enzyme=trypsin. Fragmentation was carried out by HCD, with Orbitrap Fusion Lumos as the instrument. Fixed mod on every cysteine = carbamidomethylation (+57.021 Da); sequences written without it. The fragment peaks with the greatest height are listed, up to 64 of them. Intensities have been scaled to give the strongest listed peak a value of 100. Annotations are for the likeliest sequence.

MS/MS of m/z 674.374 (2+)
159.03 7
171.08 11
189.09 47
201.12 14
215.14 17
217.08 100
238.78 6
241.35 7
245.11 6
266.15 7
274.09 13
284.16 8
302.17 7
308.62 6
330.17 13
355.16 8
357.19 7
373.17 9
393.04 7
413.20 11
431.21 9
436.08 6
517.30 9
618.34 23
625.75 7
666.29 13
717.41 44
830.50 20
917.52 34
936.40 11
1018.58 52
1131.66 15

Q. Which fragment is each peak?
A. [(517.30, "y5"), (618.34, "y6"), (717.41, "y7"), (830.50, "y8"), (917.52, "y9"), (1018.58, "y10"), (1131.66, "y11"), (217.08, "b2"), (330.17, "b3"), (431.21, "b4"), (413.20, "b4-H2O"), (189.09, "a2"), (302.17, "a3"), (201.12, "internal SL"), (215.14, "internal IT"), (373.17, "internal TAEA")]

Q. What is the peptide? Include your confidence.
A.
* SEITSLVTAEAVK (almost certain, 99%)

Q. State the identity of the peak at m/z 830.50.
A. Ion y8 is the peak at m/z 830.50: the last 8 residues (LVTAEAVK), charge 1+.

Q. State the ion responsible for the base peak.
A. mz=217.08; ion=b2; description=the first 2 residues (SE), charge 1+